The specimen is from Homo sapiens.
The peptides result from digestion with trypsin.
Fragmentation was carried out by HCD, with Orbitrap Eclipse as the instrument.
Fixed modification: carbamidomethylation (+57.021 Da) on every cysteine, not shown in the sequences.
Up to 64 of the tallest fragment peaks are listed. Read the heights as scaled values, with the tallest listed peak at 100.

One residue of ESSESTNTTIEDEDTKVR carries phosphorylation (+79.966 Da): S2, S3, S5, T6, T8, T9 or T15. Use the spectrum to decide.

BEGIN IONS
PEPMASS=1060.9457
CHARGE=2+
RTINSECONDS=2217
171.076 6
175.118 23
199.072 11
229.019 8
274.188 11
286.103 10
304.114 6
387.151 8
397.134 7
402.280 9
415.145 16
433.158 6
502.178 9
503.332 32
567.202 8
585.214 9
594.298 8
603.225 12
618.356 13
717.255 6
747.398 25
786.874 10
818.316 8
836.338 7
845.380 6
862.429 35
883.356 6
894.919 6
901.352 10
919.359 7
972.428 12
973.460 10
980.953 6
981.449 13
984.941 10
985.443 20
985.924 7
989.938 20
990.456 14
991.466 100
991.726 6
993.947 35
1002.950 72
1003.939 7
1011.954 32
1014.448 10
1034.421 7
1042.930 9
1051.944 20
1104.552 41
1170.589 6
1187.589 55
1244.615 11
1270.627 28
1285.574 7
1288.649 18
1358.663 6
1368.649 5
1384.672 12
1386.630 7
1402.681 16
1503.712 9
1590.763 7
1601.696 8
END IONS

With the modification at T9, the peptide reads ESSESTNTT(ph)IEDEDTKVR. Ion evidence (b(8) at 836.338 and y(10) at 1285.574) fits T9, not T8. What is seen for b(8) at 836.338, y(10) at 1285.574 and y(11) at 1386.630 fits T9 and does not fit T6. y(10) at 1285.574, y(11) at 1386.630 and y(13) at 1601.696 can be explained by T9 but not by S5.

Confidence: 99%
Peaks accounted for: 175.118 = y(1) | 199.072 = b(2)-H2O | 274.188 = y(2) | 286.103 = b(3)-H2O | 304.114 = b(3) | 402.280 = y(3) | 415.145 = b(4)-H2O | 433.158 = b(4) | 502.178 = b(5)-H2O | 503.332 = y(4) | 594.298 = y(10)-H3PO4(2+) | 603.225 = b(6)-H2O | 618.356 = y(5) | 717.255 = b(7)-H2O | 747.398 = y(6) | 818.316 = b(8)-H2O | 836.338 = b(8) | 862.429 = y(7) | 919.359 = b(9)-H3PO4 | 973.460 = y(8)-H2O | 991.466 = y(8) | 1011.954 = precursor-H3PO4(2+) | 1051.944 = precursor-H2O(2+) | 1104.552 = y(9) | 1187.589 = y(10)-H3PO4 | 1285.574 = y(10) | 1288.649 = y(11)-H3PO4 | 1386.630 = y(11) | 1402.681 = y(12)-H3PO4 | 1503.712 = y(13)-H3PO4 | 1590.763 = y(14)-H3PO4 | 1601.696 = y(13)